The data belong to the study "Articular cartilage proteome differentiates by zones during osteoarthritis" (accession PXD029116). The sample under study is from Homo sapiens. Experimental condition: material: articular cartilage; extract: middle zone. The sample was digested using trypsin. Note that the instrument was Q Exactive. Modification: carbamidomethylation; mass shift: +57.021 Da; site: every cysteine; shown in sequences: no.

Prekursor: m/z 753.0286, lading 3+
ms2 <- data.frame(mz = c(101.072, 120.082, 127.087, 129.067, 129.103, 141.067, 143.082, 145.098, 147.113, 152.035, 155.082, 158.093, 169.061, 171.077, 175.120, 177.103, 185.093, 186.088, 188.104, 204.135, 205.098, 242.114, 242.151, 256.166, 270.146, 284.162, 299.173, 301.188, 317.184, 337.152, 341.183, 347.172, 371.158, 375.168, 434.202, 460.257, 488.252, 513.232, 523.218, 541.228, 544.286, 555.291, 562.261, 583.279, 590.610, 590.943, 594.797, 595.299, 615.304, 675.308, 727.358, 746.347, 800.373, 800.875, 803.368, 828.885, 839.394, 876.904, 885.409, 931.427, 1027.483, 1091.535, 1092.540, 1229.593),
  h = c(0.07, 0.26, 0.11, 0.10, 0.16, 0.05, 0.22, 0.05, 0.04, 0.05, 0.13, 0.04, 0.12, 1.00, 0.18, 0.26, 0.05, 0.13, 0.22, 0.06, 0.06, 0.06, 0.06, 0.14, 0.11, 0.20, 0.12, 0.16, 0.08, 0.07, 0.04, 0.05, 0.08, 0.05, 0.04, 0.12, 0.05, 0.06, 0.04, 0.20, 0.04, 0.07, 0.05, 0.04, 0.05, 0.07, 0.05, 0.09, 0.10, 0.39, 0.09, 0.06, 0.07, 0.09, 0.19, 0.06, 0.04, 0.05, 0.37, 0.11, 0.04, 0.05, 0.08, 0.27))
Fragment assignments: 675.308 [y(7)] | 885.409 [y(19)²⁺] | 1229.593 [y(13)] | 120.082 [Imm-F] | 177.103 [a(2)] | 284.162 [internal-P(ox)GL] | 541.228 [internal-P(ox)GPSGE] | 803.368 [y(9)] | 175.120 [y(1)] | 460.257 [a(5)] | 299.173 [internal-P(ox)GK] | 931.427 [y(10)] | 615.304 [y(13)²⁺] | 800.875 [y(17)²⁺ isotope] | 371.158 [internal-PSGE] | 555.291 [internal-P(ox)GKQGA] | 101.072 [Imm-Q] | 800.373 [y(17)²⁺] | 242.114 [internal-GPS] | 205.098 [b(2)] | 746.347 [y(8)] | 828.885 [y(18)²⁺] | 375.168 [b(4)] | 347.172 [y(3)] | 562.261 [y(6)] | 488.252 [b(5)] | 434.202 [y(4)] | 839.394 [b(18)-H2O²⁺] | 158.093 [y(1)-NH3] | 341.183 [internal-GLP(ox)G]
Best hit: GFP(ox)GLP(ox)GPSGEP(ox)GKQGAP(ox)GASGDR, 70%
Measured neutral mass: 2256.064 Da